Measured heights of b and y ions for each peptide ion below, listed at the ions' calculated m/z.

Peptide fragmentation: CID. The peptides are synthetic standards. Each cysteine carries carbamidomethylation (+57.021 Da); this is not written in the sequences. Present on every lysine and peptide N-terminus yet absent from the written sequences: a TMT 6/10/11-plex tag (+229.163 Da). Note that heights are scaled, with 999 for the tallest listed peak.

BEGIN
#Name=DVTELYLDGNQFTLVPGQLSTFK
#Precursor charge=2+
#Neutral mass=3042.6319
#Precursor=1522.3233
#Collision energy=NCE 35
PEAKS
523.34 | 20 (y(2)+)
545.31 | 20 (b(3)+)
624.39 | 20 (y(3)+)
674.36 | 80 (b(4)+)
711.42 | 50 (y(4)+)
787.44 | 90 (b(5)+)
824.51 | 30 (y(5)+)
950.50 | 110 (b(6)+)
952.57 | 20 (y(6)+)
1009.59 | 20 (y(7)+)
1063.59 | 70 (b(7)+)
1106.64 | 999 (y(8)+)
1178.61 | 310 (b(8)+)
1205.71 | 150 (y(9)+)
1235.64 | 20 (b(9)+)
1318.79 | 40 (y(10)+)
1349.68 | 40 (b(10)+)
1350.23 | 20 (y(22)++)
1419.84 | 60 (y(11)+)
1477.74 | 60 (b(11)+)
1566.91 | 40 (y(12)+)
1624.81 | 60 (b(12)+)
1694.97 | 20 (y(13)+)
1725.85 | 50 (b(13)+)
1838.94 | 90 (b(14)+)
1866.03 | 120 (y(15)+)
1938.01 | 340 (b(15)+)
1981.06 | 30 (y(16)+)
END

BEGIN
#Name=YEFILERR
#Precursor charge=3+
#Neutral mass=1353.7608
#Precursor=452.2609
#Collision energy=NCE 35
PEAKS
166.11 | 783 (y(2)++)
175.12 | 405 (y(1)+)
230.63 | 81 (y(3)++)
287.18 | 216 (y(4)++)
331.22 | 135 (y(2)+)
343.72 | 135 (y(5)++)
393.23 | 81 (b(1)+)
417.25 | 972 (y(6)++)
460.26 | 108 (y(3)+)
481.77 | 81 (y(7)++)
522.28 | 756 (b(2)+)
573.35 | 297 (y(4)+)
590.83 | 729 (b(7)++)
669.34 | 999 (b(3)+)
686.43 | 27 (y(5)+)
782.43 | 324 (b(4)+)
895.51 | 81 (b(5)+)
1024.56 | 378 (b(6)+)
END

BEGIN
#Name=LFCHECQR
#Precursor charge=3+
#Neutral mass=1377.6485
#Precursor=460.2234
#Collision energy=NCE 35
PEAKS
175.12 | 110 (y(1)+)
232.11 | 10 (y(3)++)
303.18 | 70 (y(2)+)
343.25 | 120 (b(1)+)
365.16 | 370 (y(5)++)
394.21 | 569 (b(4)++)
445.17 | 250 (y(6)++)
463.21 | 30 (y(3)+)
490.32 | 320 (b(2)+)
518.71 | 70 (y(7)++)
538.75 | 170 (b(6)++)
592.25 | 999 (y(4)+)
602.78 | 160 (b(7)++)
650.35 | 769 (b(3)+)
729.31 | 200 (y(5)+)
787.41 | 50 (b(4)+)
916.45 | 20 (b(5)+)
END

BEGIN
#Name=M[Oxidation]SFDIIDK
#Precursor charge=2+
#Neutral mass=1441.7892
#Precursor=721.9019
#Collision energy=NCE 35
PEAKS
376.28 | 434 (y(1)+)
377.21 | 43 (b(1)+)
491.30 | 87 (y(2)+)
533.80 | 999 (y(7)++)
604.39 | 174 (y(3)+)
717.47 | 43 (y(4)+)
1066.60 | 130 (y(7)+)
1067.53 | 261 (b(7)+)
END